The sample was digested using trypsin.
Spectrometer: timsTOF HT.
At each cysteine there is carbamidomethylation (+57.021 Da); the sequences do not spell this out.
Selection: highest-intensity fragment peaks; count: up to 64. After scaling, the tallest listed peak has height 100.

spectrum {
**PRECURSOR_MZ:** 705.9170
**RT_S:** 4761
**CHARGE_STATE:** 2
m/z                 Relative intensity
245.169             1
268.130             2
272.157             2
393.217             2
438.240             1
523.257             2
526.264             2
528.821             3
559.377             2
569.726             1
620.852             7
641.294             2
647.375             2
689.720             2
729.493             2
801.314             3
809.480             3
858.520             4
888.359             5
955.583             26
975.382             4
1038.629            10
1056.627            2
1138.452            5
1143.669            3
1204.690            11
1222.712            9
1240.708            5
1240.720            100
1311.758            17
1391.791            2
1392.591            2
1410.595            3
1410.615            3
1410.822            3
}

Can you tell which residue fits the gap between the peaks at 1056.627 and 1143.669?
gap=87.042; residue=serine (S); residue mass=87.032

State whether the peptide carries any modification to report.
Modifications to report: none.

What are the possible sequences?
VAPSTPEGILSVIK
Assignment confidence: 0.99
Could also be: nothing close

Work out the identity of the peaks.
{"b5-H2O+": 438.240, "y10++": 528.821, "y5+": 559.377, "y12++": 620.852, "y13-H2O++": 647.375, "y7+": 729.493, "y8+": 858.520, "y9+": 955.583, "y10-H2O+": 1038.629, "y10+": 1056.627, "y11+": 1143.669, "y12-H2O+": 1222.712, "y12+": 1240.720, "y13+": 1311.758, "precursor+": 1410.822}

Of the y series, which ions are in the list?
y5, y7, y8, y9, y10, y11, y12 and y13.

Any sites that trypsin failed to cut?
No.